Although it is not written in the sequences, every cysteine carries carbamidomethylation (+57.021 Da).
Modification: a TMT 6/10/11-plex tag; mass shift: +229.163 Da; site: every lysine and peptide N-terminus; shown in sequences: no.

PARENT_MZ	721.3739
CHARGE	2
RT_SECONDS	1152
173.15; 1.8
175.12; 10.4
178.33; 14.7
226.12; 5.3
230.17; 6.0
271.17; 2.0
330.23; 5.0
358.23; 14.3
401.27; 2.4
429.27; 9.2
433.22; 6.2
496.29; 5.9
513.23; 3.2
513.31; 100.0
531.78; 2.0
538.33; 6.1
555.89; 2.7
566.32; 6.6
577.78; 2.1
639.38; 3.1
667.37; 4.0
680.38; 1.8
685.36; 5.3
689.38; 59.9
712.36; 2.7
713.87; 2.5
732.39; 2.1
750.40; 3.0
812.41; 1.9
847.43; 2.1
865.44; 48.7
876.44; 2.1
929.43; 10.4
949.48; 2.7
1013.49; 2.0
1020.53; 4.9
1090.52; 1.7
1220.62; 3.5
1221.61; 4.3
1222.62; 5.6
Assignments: 175.12 is y1 +R, 513.31 is y4 +PQL, 358.23 is b1 +Q, 429.27 is b2 +A, 566.32 is b3 +H, 667.37 is b4 +T, 929.43 is b6 +M[+15.9949]D, 577.78 is b8^2 +PQ, 271.17 is y2-NH3, 496.29 is y4-NH3, 949.48 is y8-CH4SO, 750.40 is b5-CH4SO, 865.44 is b6-CH4SO, 330.23 is a1, 401.27 is a2, 538.33 is a3, 639.38 is a4, 689.38 is parent-CH4SO^2, 712.36 is parent-H2O^2, 226.12 is int(PQ), 230.17 is tag ion
Best hit: QAHTM[+15.9949]DPQLR - near certain
Monoisotopic mass: 1440.7346 Da | Error: -1.0 ppm | Backbone bonds with an ion: 7 of 9 | Source protein: Fatty acid synthase (FASN, P49327) | Protein positions: 71-80 | Precursor neutral mass: 1440.733 Da

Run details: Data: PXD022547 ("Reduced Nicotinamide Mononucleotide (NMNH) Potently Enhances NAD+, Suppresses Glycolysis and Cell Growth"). The sample derives from Homo sapiens. Proteins extracted in 8 M urea, reduced, alkylated, trypsin digested 14 h, TMT sixplex labelled, pooled, desalted, HPLC fractionated; nano-LC-MS/MS on Orbitrap Fusion Lumos in data-dependent acquisition. Sample conditions: material: cultured cells. Cleaved with trypsin. Instrument: Orbitrap Fusion Lumos (fragmentation by HCD).